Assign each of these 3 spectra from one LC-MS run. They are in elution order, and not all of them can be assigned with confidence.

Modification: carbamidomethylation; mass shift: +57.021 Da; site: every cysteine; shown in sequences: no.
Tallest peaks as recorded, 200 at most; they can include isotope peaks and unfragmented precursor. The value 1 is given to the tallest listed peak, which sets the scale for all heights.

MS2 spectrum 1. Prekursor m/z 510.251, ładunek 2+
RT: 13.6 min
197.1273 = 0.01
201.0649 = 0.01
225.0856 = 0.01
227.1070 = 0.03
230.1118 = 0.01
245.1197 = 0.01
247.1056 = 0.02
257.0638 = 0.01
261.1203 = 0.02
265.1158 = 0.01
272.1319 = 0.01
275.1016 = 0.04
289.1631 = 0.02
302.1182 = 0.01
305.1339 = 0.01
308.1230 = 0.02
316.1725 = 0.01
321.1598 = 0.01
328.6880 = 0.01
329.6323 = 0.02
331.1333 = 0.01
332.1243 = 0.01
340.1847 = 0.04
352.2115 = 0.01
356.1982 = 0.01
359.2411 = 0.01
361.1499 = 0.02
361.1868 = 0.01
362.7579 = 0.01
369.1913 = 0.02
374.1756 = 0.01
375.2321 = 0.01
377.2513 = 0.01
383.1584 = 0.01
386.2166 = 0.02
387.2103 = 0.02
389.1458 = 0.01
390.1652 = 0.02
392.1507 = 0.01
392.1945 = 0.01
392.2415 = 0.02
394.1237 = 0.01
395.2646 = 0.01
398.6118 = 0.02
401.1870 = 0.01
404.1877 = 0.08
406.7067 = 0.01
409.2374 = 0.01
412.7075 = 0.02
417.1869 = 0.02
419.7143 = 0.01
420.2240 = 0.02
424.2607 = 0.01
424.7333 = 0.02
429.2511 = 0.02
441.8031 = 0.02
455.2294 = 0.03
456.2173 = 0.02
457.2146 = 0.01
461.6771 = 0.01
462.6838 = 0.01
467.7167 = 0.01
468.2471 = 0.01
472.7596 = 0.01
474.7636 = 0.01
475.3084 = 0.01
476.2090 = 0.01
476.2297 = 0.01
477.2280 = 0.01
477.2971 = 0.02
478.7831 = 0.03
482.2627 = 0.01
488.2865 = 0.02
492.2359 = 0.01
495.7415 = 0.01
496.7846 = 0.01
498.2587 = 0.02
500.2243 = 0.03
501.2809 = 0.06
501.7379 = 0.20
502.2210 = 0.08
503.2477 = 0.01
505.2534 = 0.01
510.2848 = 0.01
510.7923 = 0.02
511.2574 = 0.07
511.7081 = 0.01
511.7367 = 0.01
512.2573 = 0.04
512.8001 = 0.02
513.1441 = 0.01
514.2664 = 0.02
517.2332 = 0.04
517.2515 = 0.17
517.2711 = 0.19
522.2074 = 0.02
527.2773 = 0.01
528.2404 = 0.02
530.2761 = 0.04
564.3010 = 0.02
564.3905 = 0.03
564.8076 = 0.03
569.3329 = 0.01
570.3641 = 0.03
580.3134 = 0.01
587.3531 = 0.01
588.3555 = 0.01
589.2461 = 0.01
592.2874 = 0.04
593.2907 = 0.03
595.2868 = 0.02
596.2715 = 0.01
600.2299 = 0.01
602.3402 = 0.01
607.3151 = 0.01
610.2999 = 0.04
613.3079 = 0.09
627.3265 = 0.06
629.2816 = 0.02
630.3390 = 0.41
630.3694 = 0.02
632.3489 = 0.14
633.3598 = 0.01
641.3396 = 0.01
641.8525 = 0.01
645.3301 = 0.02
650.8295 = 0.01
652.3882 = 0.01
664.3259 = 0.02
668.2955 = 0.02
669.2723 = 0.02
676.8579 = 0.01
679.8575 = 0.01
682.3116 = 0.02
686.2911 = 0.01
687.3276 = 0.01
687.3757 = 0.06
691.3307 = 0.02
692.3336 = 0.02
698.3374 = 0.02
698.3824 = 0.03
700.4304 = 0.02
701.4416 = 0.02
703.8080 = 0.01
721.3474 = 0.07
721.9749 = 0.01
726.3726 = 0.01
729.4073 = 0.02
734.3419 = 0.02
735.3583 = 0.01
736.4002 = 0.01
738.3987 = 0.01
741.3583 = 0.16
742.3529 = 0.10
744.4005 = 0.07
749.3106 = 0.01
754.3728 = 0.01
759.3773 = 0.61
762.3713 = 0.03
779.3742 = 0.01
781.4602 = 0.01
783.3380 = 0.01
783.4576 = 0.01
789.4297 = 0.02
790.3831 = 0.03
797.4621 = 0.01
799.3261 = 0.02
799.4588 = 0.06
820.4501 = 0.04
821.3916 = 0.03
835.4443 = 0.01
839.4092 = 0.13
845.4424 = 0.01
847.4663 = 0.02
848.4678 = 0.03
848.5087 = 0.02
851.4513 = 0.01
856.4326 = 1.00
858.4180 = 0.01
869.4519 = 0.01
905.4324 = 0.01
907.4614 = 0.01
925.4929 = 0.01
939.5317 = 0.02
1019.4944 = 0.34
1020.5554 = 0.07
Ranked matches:
1. M(ox)QGALVDGGR | less likely, 25%
Neutral mass: 1018.487 Da
Assignments:
272.1319  y3-NH3
289.1631  y3
404.1877  y4
500.2243  b5-NH3
501.7379  precursor-NH3²⁺
503.2477  y5
517.2515  b5
687.3757  y7
744.4005  y8
1019.4944  precursor

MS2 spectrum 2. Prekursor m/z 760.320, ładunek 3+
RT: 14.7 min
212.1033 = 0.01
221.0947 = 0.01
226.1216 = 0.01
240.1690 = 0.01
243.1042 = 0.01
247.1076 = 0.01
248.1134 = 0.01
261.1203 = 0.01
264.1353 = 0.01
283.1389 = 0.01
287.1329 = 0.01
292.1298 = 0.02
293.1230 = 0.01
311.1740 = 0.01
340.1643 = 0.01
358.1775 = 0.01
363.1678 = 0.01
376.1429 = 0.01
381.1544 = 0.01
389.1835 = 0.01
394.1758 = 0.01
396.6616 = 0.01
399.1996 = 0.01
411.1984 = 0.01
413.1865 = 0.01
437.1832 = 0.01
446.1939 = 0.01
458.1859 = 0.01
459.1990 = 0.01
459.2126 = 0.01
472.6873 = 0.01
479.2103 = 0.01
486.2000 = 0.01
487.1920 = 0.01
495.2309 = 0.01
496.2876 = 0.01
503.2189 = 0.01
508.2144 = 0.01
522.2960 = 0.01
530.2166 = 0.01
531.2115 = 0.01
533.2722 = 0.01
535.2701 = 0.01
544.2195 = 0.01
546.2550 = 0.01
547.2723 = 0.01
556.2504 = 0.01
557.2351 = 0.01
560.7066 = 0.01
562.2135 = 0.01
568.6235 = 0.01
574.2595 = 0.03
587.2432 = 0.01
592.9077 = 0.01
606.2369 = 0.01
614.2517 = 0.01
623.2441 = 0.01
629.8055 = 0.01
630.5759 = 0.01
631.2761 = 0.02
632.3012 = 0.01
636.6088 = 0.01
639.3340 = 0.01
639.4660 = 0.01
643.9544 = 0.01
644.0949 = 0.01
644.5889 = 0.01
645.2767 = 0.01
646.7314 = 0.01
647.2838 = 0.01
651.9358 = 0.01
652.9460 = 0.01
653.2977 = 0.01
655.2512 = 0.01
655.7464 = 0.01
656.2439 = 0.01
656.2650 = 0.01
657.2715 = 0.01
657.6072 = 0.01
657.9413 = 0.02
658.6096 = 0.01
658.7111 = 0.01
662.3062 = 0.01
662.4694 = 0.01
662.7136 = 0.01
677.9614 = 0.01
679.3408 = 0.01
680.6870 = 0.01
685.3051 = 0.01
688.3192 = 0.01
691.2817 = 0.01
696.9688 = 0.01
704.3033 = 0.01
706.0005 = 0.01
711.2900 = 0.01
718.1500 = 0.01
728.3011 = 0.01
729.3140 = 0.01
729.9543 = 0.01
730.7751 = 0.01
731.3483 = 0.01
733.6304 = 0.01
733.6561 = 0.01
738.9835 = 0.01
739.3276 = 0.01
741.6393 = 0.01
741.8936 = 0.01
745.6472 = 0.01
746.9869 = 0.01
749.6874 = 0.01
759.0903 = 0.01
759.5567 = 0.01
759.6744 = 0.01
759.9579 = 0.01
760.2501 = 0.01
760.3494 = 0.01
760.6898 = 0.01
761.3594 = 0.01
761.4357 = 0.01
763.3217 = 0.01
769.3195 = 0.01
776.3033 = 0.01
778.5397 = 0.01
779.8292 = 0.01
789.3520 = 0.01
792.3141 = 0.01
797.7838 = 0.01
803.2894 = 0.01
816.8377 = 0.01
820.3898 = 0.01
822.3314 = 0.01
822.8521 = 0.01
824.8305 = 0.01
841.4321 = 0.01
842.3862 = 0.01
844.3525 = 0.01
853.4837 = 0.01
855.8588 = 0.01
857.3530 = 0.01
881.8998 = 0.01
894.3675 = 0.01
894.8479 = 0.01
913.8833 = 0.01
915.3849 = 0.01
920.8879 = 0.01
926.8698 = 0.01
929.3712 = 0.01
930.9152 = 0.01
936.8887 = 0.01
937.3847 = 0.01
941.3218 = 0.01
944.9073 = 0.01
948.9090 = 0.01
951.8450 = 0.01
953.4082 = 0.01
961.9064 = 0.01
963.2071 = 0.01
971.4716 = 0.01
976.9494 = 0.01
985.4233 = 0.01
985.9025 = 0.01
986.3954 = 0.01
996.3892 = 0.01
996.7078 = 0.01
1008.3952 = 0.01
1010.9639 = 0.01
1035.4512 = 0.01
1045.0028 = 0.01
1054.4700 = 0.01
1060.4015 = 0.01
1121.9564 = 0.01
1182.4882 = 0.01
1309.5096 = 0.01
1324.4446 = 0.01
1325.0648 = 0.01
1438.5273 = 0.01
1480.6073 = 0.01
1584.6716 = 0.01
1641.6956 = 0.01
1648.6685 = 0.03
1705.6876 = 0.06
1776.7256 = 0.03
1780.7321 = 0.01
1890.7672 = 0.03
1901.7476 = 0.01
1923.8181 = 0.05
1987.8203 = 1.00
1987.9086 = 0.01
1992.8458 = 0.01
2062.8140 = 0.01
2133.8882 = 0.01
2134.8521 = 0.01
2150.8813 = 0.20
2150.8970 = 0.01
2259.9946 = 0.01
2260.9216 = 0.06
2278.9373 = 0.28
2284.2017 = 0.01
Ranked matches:
1. GAYPNAGPIEWDSEM(ox)HGM(ox)ER | highly likely, 90%
Monoisotopic mass: 2277.9419 Da
Matched intensity: 83%
Protein's organism: Akkermansia muciniphila
Neutral mass: 2277.938 Da
Assignments:
212.1033  int PN
261.1203  int YP
264.1353  a3
283.1389  int PNA
287.1329  y2-NH3
292.1298  b3
389.1835  b4
396.6616  y6²⁺
486.2000  b5-NH3
503.2189  b5
508.2144  y4
556.2504  b6-H2O
557.2351  b6-NH3
562.2135  y9²⁺
574.2595  b6
614.2517  b7-NH3
631.2761  b7
645.2767  y5
646.7314  y10-NH3²⁺
655.2512  y10²⁺
738.9835  precursor-CH4SO³⁺
776.3033  y12²⁺
792.3141  y6
824.8305  y13²⁺
857.3530  y7-CH4SO
936.8887  y16-H2O²⁺
937.3847  y16-H2O²⁺ M+1
985.9025  y17-NH3²⁺
986.3954  y17-NH3²⁺ M+1
1438.5273  y11
1584.6716  y13-CH4SO
1641.6956  y14-CH4SO
1648.6685  y13
1705.6876  y14
1776.7256  y15
1890.7672  y16
1923.8181  y17-CH4SO
1987.8203  y17
2150.8813  y18
2278.9373  precursor

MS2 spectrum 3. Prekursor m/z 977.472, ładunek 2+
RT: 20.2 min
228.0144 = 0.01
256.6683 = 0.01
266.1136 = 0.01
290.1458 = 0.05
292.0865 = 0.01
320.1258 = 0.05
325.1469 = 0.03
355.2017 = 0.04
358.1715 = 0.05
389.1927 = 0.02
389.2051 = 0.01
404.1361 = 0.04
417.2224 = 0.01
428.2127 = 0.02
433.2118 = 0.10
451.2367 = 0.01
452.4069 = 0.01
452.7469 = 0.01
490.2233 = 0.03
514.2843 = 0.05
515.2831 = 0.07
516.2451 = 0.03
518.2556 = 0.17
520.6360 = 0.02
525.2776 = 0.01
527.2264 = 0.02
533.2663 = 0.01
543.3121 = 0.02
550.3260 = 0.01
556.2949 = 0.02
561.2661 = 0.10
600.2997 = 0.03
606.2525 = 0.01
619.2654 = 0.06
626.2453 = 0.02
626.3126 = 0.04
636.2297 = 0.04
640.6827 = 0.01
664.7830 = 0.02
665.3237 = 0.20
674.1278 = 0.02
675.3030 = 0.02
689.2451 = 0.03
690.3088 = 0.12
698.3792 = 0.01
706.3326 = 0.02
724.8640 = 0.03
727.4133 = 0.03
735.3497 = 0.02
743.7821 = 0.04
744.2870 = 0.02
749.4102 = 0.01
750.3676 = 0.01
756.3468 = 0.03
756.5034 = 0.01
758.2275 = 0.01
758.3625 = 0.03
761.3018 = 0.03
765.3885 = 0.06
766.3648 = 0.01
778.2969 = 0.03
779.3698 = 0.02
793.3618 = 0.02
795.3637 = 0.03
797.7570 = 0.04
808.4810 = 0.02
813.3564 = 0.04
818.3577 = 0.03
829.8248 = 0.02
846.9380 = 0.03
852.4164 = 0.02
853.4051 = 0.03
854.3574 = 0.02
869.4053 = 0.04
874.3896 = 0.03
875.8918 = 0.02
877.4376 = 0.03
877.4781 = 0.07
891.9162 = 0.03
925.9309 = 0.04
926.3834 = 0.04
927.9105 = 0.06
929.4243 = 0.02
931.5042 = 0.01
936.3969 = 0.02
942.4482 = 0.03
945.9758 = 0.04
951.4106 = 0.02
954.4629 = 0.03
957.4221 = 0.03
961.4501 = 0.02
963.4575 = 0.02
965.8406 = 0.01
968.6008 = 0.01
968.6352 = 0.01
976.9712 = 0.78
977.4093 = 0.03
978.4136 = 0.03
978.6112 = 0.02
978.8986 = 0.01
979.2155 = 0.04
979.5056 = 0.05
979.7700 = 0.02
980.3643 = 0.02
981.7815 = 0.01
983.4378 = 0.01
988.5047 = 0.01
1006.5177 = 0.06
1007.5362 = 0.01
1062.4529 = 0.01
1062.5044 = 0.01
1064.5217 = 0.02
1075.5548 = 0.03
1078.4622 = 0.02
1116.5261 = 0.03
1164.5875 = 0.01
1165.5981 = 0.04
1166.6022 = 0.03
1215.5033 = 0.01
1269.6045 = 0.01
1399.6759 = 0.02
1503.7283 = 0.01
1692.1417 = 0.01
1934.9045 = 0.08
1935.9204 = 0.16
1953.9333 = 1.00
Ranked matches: unknown
Neutral mass: 1952.929 Da
A peptide near this m/z would explain some peaks: ATM(ox)LQETTGELVFEVDR/2 at m/z 977.97, with y2 290.1458, b3 320.1258, b4 433.2118, y4 518.2556, b5 561.2661, y5 665.3237, b6 690.3088, y7 877.4781, y8 1006.5177, y10 1164.5875

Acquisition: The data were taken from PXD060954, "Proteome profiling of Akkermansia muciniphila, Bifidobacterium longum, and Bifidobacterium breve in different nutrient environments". Sample source (organism): Akkermansia muciniphila ATCC BAA-835. Conditions of this sample: strain: ATCC BAA-835; treatment: monoculture; medium: BHI base medium; material: cell pellet; time: 24 h. Enzyme used for proteolysis: trypsin. Tandem mass spectra were obtained on timsTOF Pro.